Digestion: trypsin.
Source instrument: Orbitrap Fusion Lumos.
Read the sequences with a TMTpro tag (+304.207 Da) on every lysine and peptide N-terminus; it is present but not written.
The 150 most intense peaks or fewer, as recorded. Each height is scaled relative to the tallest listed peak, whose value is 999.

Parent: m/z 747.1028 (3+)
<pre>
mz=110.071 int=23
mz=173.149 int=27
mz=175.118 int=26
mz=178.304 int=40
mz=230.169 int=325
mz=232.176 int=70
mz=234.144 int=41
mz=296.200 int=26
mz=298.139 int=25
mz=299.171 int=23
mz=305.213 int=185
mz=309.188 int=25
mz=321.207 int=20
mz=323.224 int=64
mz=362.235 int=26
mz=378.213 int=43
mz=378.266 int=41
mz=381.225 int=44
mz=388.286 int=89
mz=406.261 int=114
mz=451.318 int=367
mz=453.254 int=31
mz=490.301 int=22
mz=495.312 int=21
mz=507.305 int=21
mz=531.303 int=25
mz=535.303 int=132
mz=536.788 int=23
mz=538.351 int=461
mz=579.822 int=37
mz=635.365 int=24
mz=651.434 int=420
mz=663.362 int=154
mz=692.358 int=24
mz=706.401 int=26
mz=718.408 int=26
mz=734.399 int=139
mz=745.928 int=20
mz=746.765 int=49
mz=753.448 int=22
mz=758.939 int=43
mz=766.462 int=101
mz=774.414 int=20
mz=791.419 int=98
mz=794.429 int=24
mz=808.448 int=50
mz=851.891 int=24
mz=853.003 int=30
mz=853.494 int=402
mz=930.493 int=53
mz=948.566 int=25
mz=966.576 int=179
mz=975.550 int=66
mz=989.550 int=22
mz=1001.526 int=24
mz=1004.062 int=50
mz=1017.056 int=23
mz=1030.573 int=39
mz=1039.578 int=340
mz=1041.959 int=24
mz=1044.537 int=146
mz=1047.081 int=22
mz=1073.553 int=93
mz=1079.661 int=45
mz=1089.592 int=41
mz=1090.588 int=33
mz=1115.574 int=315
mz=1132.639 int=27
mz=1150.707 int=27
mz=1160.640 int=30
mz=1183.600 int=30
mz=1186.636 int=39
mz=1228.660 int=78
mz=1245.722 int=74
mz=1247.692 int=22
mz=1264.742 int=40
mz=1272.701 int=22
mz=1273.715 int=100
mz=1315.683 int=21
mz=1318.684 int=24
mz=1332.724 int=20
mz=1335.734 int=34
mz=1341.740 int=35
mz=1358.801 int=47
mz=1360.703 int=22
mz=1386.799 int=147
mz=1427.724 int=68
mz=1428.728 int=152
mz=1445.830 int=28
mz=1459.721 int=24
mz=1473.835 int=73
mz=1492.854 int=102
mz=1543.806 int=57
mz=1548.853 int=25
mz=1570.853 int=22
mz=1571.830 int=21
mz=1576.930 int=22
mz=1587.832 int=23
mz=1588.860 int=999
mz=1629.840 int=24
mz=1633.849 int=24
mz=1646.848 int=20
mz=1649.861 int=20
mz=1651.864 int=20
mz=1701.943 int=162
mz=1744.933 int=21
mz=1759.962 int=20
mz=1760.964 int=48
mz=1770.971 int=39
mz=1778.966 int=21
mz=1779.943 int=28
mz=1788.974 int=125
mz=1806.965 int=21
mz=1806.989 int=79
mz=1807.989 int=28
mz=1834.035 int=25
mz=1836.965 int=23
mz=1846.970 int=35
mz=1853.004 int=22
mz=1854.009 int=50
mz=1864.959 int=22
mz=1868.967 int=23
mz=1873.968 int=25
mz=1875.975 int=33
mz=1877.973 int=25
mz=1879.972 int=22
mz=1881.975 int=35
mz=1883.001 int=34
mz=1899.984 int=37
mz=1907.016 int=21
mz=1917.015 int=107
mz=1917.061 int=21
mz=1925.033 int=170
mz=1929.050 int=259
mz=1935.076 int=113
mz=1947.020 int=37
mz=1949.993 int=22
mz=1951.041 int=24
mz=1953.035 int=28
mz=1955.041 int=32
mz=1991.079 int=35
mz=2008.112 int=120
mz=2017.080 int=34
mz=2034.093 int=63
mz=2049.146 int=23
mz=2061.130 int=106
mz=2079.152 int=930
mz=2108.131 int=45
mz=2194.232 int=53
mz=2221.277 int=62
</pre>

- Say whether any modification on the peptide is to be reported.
  Yes, this peptide has dimethylation on R6.

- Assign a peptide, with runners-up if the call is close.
  TEQAGR[+28.0313]NALLSDISK (0.90)

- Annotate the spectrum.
  y1 451.318 | y2 538.351 | y3 651.434 | y4 766.462 | y5 853.494 | y6 966.576 | y7 1079.661 | y8 1150.707 | y9 1264.742 | y11^2 753.448 | y12 1576.930 | y13^2 853.003 | y14 1834.035 | b1 406.261 | b2 535.303 | b3 663.362 | b4 734.399 | b5 791.419 | b6 975.550 | b7 1089.592 | b8 1160.640 | b9 1273.715 | b10 1386.799 | b11 1473.835 | b12 1588.860 | b13 1701.943 | b14 1788.974 | y6-18 948.566 | b7-17^2 536.788 | b12-18 1570.853 | b12-17 1571.830 | b14-18 1770.971 | a1 378.266 | a2 507.305 | a3 635.365 | a4 706.401 | a8 1132.639 | a9 1245.722 | a10 1358.801 | a11 1445.830 | int(NAL) 299.171 | intact tag 305.213 | b7 iso1 1090.588

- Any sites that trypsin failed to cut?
  Zero missed sites.